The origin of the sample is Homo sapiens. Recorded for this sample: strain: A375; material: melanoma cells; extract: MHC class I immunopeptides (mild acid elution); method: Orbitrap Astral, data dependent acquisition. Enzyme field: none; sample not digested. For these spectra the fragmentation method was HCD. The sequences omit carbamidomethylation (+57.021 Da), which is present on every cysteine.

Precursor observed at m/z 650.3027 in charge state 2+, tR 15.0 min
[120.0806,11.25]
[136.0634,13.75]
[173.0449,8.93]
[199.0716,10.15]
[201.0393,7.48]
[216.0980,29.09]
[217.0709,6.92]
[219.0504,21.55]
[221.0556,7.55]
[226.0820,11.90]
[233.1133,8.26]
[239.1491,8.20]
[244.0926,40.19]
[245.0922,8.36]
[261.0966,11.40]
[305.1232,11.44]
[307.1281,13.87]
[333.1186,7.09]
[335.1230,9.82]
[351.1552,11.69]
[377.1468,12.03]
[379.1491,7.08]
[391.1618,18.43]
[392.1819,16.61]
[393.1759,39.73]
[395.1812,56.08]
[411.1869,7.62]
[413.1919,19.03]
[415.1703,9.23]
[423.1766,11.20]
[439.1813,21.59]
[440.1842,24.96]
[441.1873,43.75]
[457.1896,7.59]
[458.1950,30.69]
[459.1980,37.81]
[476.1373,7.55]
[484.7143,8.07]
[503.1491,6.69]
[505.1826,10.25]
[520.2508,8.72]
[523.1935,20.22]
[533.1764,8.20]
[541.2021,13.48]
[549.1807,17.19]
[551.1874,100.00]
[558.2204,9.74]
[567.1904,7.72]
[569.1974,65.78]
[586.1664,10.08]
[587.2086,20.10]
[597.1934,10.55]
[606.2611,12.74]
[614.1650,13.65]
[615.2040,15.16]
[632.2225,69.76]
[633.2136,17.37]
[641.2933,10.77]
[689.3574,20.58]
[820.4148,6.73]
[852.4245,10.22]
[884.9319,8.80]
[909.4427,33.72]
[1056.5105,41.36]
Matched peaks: 1056.51: y9, 244.09: b2, 909.44: y8, 216.10: a2, 689.36: y6, 391.16: b3, 226.08: b2-H2O, 120.08: imm F, 641.29: prec-H2O^2, 852.42: y7, 520.25: y9-NH3^2, 245.09: b2 iso1, 233.11: y2, 484.71: b8^2
Putative peptide: NEFGYSNRVVD
Estimated confidence: very high
Could also be: none
Error: +1.3 ppm; Bond coverage: 6 of 10; From protein: Glyceraldehyde-3-phosphate dehydrogenase (GAPDH, P04406); Position in protein: 316-326